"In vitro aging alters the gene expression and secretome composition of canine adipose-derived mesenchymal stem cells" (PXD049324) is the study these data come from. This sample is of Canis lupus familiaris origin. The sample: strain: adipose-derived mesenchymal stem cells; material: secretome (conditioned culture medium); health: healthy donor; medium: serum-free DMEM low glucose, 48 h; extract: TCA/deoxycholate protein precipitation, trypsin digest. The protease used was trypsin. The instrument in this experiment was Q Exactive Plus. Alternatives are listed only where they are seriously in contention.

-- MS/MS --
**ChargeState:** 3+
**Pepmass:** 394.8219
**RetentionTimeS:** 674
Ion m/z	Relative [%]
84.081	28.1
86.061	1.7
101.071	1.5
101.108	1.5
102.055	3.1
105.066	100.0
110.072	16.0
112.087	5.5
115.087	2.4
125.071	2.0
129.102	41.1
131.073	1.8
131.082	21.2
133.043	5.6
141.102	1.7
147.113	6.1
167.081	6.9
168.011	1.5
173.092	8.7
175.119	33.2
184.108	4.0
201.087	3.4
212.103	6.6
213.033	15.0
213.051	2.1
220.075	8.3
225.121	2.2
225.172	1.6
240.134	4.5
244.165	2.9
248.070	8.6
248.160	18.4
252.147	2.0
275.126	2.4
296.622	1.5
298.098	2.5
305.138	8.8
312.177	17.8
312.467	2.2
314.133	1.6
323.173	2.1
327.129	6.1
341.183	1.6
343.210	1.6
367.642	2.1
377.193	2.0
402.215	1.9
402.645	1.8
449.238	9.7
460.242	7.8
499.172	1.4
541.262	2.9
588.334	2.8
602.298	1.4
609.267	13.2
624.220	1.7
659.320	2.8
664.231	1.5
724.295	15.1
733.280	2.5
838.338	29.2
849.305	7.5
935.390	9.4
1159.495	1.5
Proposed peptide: SC(cam)PNDC(cam)HHR
Confidence: 0.99
PTMs: carbamidomethylation on C2 and carbamidomethylation on C6 | Theoretical neutral mass: 1181.4455 Da | Intensity explained: 36% | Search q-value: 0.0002 | Species: Canis lupus | Order not shown by the fragments: S1-C2
Peak assignments: 110.072: imm. H, 112.087: imm. R-NH3, 133.043: imm. C(cam), 175.119: y1, 220.075: a2, 225.121: y3^2+, 248.070: b2, 296.622: y4-NH3^2+, 305.138: y4^2+, 312.177: y2, 312.467: y7^3+, 327.129: PND internal, 449.238: y3, 609.267: y4, 624.220: PNDC(cam)H internal, 724.295: y5, 838.338: y6, 935.390: y7